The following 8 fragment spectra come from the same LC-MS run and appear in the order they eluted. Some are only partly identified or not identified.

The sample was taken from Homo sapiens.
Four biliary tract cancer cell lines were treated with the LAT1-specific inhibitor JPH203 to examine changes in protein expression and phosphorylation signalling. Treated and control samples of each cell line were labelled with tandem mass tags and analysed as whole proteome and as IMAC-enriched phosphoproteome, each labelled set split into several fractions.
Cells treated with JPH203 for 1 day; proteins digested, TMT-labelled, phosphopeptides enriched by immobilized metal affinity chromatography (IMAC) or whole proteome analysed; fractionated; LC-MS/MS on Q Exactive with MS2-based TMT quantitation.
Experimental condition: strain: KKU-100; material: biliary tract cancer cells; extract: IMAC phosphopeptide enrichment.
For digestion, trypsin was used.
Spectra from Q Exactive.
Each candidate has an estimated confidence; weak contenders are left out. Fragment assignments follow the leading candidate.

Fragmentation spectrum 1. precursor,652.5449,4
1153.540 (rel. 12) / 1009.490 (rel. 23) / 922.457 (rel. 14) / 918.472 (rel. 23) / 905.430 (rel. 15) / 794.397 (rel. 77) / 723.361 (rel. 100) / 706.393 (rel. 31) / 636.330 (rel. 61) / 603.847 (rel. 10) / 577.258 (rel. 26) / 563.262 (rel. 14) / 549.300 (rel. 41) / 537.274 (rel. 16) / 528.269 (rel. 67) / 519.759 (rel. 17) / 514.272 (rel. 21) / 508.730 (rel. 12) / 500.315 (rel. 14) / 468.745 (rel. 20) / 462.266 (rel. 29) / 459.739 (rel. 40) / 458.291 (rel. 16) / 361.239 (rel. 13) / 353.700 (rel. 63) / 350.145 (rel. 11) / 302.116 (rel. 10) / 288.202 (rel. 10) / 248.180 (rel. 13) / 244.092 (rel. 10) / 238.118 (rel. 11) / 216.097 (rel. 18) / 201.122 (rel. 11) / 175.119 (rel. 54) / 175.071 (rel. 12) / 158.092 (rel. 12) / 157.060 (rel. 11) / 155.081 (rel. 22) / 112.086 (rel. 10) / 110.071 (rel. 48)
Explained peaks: 175.119 y1 +R, 288.202 y2 +L, 462.266 y4 +SS, 549.300 y5 +S, 636.330 y6 +S, 723.361 y7 +S, 794.397 y8 +A, 922.457 y9 +Q, 1009.490 y10 +S, 1153.540 y12 +GS, 500.315 b2 +[+229.1629]-NR, 508.730 b6^2+, 577.258 b7^2+ +H, 158.092 y1-NH3, 905.430 y9-NH3, 706.393 b4-H3PO4, 353.700 b4-H3PO4^2+, 918.472 b6-H3PO4, 459.739 b6-H3PO4^2+, 528.269 b7-H3PO4^2+, 155.081 int PG, 157.060 int SS-H2O, 175.071 int SS, 201.122 int SL, 216.097 int SQ, 302.116 int PGM[+15.9949], 350.145 int PDH, 110.071 imm. H, 112.086 imm. R-NH3
Top candidate: [+229.1629]-NRHS[+79.9663]PDHPGM[+15.9949]GSSQASSSSSLR
Confidence: 99%
Modified residues: a TMT 6/10/11-plex tag on the N-terminus, phosphorylation on S4 and oxidation on M10 | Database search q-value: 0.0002 | From protein: Mediator of RNA polymerase II transcription subunit 19 (MED19, A0JLT2) | Protein positions: 223-244 | Residues whose order the peaks leave open: N1-R2, H3-D6, P8-M10, G11-S12

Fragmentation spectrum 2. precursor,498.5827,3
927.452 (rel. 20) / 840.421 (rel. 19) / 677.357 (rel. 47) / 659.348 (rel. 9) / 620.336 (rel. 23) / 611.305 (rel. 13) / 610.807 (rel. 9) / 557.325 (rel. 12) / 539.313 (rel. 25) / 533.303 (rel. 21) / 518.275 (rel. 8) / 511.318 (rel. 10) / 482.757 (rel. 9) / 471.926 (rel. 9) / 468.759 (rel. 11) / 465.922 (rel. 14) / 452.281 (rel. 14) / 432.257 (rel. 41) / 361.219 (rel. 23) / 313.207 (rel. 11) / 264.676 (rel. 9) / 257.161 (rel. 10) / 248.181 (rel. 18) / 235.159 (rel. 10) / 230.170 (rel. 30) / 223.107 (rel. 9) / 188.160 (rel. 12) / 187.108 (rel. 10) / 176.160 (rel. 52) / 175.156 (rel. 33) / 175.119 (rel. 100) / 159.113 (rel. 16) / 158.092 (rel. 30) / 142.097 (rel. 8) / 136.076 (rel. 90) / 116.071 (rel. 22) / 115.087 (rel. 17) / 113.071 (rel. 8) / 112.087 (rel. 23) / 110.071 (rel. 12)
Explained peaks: 175.119 y1 +R, 361.219 y3 +SV, 432.257 y4 +A, 533.303 y5 +T, 620.336 y6 +S, 677.357 y7 +G, 840.421 y8 +Y, 927.452 y9 +S, 158.092 y1-NH3, 257.161 y2-NH3, 659.348 y7-H2O, 235.159 b2-H3PO4^2+, 482.757 b7-H3PO4^2+, 518.275 b8-H3PO4^2+, 465.922 precursor-H3PO4^3+, 159.113 int SV-CO, 187.108 int SV, 112.087 imm. R-NH3, 136.076 imm. Y, 230.170 intact tag
Top candidate: [+229.1629]-T[+79.9663]RSYGSTASVR
Confidence: 98%
Modified residues: a TMT 6/10/11-plex tag on the N-terminus and phosphorylation on T1 | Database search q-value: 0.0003 | From protein: LysM and putative peptidoglycan-binding domain-containing protein 2 (LYSMD2, Q8IV50) | Protein positions: 49-59 | Residues whose order the peaks leave open: T1-R2, S9-V10

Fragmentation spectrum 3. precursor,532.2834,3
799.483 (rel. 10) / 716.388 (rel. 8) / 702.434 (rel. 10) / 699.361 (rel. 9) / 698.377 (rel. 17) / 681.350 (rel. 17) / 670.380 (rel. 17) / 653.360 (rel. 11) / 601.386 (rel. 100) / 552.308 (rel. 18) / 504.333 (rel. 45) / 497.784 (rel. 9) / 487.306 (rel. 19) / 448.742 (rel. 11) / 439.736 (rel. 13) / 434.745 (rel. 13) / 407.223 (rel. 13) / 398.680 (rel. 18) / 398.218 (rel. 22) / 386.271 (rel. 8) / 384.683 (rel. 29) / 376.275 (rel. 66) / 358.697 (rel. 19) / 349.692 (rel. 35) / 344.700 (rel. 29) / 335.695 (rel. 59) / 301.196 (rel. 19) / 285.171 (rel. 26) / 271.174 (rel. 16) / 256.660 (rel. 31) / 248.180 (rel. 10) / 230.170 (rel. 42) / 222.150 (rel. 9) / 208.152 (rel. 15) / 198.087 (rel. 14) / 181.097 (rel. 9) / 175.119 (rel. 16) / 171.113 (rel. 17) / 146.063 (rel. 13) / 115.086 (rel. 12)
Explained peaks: 376.275 y1 +K[+229.1629], 504.333 y2 +Q, 601.386 y3 +P, 301.196 y3^2+, 702.434 y4 +T, 799.483 y5 +P, 386.271 b1 +[+229.1629]-R, 222.150 b2^2+ +G, 398.680 b5^2+ +S[+79.9663]GE, 487.306 y2-NH3, 256.660 b3-H3PO4^2+, 285.171 b4-H3PO4^2+, 698.377 b5-H3PO4, 349.692 b5-H3PO4^2+, 398.218 b6-H3PO4^2+, 448.742 b7-H3PO4^2+, 230.170 intact tag
Top candidate: [+229.1629]-RGS[+79.9663]GEPTPQK[+229.1629]
Confidence: 99%
Modified residues: a TMT 6/10/11-plex tag on the N-terminus, phosphorylation on S3 and a TMT 6/10/11-plex tag on K10 | From protein: Pecanex-like protein 3 (PCNX3, Q9H6A9) | Protein positions: 285-294 | Residues whose order the peaks leave open: S3-E5

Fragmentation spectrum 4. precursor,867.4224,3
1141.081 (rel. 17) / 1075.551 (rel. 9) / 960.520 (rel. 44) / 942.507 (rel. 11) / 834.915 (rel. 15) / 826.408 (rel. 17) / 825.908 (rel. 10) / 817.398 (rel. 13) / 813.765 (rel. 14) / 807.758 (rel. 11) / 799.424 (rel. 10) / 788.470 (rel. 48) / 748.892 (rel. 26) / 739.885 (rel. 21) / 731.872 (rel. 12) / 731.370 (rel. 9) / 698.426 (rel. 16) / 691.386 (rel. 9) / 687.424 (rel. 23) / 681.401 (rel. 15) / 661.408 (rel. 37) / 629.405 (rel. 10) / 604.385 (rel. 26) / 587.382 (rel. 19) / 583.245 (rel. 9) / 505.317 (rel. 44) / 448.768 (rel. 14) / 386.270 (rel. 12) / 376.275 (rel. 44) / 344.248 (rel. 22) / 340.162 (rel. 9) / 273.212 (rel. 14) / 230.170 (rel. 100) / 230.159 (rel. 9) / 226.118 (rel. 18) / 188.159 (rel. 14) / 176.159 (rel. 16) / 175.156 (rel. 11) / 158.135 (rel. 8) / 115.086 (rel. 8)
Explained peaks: 376.275 y1 +K[+229.1629], 505.317 y2 +E, 604.385 y3 +V, 386.270 b1 +[+229.1629]-R, 629.405 b3 +SR, 687.424 y4-CH4SO, 788.470 y5-CH4SO, 960.520 y7-CH4SO, 1075.551 y8-CH4SO, 698.426 b4-H3PO4, 448.768 b6-H3PO4^2+, 739.885 b11-H3PO4^2+, 825.908 b13-H3PO4^2+, 340.162 int PQN, 583.245 int PQNQD, 230.170 intact tag, 826.408 b13-H3PO4^2+ M+1
Top candidate: [+229.1629]-RSRS[+79.9663]PTPQNQDGDTM[+15.9949]VEK[+229.1629]
Confidence: 65%
Other candidates: [+229.1629]-RSRSPT[+79.9663]PQNQDGDTM[+15.9949]VEK[+229.1629] 30%
Localization is not certain.
From protein: Protein Aster-B (GRAMD1B, Q3KR37) | Protein positions: 27-44

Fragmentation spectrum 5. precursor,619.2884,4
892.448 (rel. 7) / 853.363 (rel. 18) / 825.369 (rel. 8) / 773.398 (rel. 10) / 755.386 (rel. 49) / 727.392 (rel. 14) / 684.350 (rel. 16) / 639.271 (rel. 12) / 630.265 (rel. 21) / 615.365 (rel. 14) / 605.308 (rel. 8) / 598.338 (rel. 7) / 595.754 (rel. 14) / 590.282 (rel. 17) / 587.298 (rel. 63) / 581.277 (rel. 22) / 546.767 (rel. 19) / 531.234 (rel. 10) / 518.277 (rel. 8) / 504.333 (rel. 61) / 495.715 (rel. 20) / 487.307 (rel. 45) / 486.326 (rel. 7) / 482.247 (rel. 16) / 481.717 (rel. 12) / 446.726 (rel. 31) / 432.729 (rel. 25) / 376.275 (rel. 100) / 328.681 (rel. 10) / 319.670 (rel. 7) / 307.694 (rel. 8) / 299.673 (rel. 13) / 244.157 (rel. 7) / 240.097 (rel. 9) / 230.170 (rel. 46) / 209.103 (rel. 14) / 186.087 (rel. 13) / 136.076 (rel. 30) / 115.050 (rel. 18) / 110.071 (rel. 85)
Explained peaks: 376.275 y1 +K[+229.1629], 504.333 y2 +Q, 518.277 b4, 853.363 b7 +S[+79.9663]PA, 495.715 b8^2+ +H, 531.234 b9^2+ +A, 595.754 b10^2+ +E, 639.271 b11^2+ +S, 486.326 y2-H2O, 487.307 y2-NH3, 244.157 y2-NH3^2+, 615.365 y3-NH3, 587.298 b5-H3PO4, 684.350 b6-H3PO4, 755.386 b7-H3PO4, 892.448 b8-H3PO4, 446.726 b8-H3PO4^2+, 482.247 b9-H3PO4^2+, 546.767 b10-H3PO4^2+, 590.282 b11-H3PO4^2+, 630.265 b11-H2O^2+, 825.369 a7, 115.050 int GG, 186.087 int GQ, 209.103 int AH, 110.071 imm. H, 136.076 imm. Y, 230.170 intact tag
Top candidate: [+229.1629]-GSSGS[+79.9663]PAHAESYSSGGGGQQK[+229.1629]
Confidence: 98%
Modified residues: a TMT 6/10/11-plex tag on the N-terminus, phosphorylation on S5 and a TMT 6/10/11-plex tag on K21 | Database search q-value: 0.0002 | From protein: Fos-related antigen 2 (FOSL2, P15408) | Protein positions: 15-35 | Residues whose order the peaks leave open: G1-G4, S5-A7, Y12-Q19

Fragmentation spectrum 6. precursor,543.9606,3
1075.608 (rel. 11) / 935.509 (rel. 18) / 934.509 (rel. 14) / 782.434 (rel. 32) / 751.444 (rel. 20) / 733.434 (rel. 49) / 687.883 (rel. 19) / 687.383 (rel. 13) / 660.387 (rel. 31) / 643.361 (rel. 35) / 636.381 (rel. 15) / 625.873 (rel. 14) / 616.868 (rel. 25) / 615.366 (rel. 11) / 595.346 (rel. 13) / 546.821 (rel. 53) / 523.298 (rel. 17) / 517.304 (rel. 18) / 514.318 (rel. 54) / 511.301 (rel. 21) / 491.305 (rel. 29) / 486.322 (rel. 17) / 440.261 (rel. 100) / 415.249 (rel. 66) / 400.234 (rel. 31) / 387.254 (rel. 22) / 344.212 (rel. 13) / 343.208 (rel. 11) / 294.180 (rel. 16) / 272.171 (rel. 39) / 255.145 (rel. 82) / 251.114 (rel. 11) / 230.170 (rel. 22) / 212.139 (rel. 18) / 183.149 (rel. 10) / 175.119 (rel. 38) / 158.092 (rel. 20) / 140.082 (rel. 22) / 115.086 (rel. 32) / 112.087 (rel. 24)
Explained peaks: 175.119 y1 +R, 272.171 y2 +P, 343.208 y3 +A, 440.261 y4 +P, 344.212 b2 +[+229.1629]-GG, 415.249 b3 +A, 514.318 b4 +V, 643.361 b5 +E, 400.234 b6^2+ +R, 158.092 y1-NH3, 255.145 y2-NH3, 523.298 y5-H3PO4, 636.381 y6-H3PO4, 733.434 y7-H3PO4, 782.434 b6-NH3, 546.821 b9-H3PO4^2+, 595.346 b10-H3PO4^2+, 387.254 a3, 486.322 a4, 615.366 a5, 511.301 precursor-H3PO4^3+, 112.087 imm. R-NH3, 230.170 intact tag
Top candidate: [+229.1629]-GGAVERPLT[+79.9663]PAPR
Confidence: 99%
Modified residues: a TMT 6/10/11-plex tag on the N-terminus and phosphorylation on T9 | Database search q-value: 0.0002 | From protein: Trinucleotide repeat-containing gene 18 protein (TNRC18, O15417) | Protein positions: 2138-2150 | Residues whose order the peaks leave open: G1-G2, P7-T9

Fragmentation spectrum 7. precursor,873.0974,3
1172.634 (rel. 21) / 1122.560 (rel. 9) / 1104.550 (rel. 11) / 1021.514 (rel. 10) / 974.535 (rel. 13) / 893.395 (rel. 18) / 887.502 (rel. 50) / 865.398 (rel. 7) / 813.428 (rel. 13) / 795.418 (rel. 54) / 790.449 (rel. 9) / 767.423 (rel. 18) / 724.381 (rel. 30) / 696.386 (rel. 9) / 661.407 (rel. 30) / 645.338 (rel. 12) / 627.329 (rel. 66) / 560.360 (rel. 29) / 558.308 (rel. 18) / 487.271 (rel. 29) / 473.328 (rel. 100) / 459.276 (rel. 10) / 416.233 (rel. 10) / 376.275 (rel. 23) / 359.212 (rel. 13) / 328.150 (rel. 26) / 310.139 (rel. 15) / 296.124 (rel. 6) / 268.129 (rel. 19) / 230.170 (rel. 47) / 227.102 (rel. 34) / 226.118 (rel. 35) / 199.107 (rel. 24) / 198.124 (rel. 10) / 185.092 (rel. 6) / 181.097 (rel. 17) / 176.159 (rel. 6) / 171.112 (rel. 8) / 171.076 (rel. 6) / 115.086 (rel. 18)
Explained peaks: 376.275 y1 +K[+229.1629], 473.328 y2 +P, 560.360 y3 +S, 661.407 y4 +T, 790.449 y5 +E, 887.502 y6 +P, 974.535 y7 +S, 1172.634 y9 +PT, 359.212 b1 +[+229.1629]-E, 416.233 b2 +G, 487.271 b3 +A, 558.308 b4 +A, 645.338 b5 +S, 813.428 b7 +PA, 627.329 b5-H2O, 724.381 b6-H2O, 795.418 b7-H2O, 1021.514 b9-H2O, 1122.560 b10-H3PO4, 459.276 a3, 171.112 int PT-CO, 181.097 int PT-H2O, 185.092 int SP, 198.124 int PQ-CO, 199.107 int PT, 226.118 int PQ, 227.102 int PE, 310.139 int PET-H2O, 328.150 int PET, 230.170 intact tag
Top candidate: [+229.1629]-EGAASPAPET[+79.9663]PQPTSPETSPK[+229.1629]
Confidence: 60%
Other candidates: [+229.1629]-EGAAS[+79.9663]PAPETPQPTSPETSPK[+229.1629] 40%
Localization is not certain.
From protein: Coiled-coil domain-containing protein 9 (CCDC9, Q9Y3X0) | Protein positions: 372-392

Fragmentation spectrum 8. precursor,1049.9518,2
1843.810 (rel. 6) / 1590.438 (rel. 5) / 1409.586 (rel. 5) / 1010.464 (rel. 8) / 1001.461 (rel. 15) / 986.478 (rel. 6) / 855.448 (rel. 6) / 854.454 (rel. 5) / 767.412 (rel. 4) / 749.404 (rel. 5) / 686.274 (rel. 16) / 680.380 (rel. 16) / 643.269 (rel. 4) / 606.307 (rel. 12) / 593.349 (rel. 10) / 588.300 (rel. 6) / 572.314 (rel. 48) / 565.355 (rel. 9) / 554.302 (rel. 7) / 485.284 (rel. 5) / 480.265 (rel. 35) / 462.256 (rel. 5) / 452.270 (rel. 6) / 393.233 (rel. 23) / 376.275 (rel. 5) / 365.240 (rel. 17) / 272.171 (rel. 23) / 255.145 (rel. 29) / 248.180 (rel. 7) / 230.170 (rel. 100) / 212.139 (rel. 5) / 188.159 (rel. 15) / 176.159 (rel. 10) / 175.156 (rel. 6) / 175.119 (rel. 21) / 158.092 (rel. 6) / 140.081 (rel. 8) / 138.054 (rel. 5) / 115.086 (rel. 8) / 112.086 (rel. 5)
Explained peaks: 175.119 y1 +R, 272.171 y2 +P, 485.284 y5 +GGV, 572.314 y6 +S, 393.233 b1 +[+229.1629]-Y, 480.265 b2 +S, 593.349 b3 +I, 680.380 b4 +S, 767.412 b5 +S, 158.092 y1-NH3, 255.145 y2-NH3, 554.302 y6-H2O, 462.256 b2-H2O, 749.404 b5-H2O, 365.240 a1, 452.270 a2, 565.355 a3, 112.086 imm. R-NH3, 230.170 intact tag
Top candidate: [+229.1629]-YSISSSC[+57.0215]S[+79.9663]SSGDSGGVPR
Confidence: 35%
Other candidates: [+229.1629]-YSISSSC[+57.0215]SS[+79.9663]SGDSGGVPR 30%; [+229.1629]-YSISSSC[+57.0215]SSS[+79.9663]GDSGGVPR 25%; [+229.1629]-YSISSS[+79.9663]C[+57.0215]SSSGDSGGVPR 5%
Localization is not certain.
From protein: Adenylate cyclase type 9 (ADCY9, O60503) | Protein positions: 48-65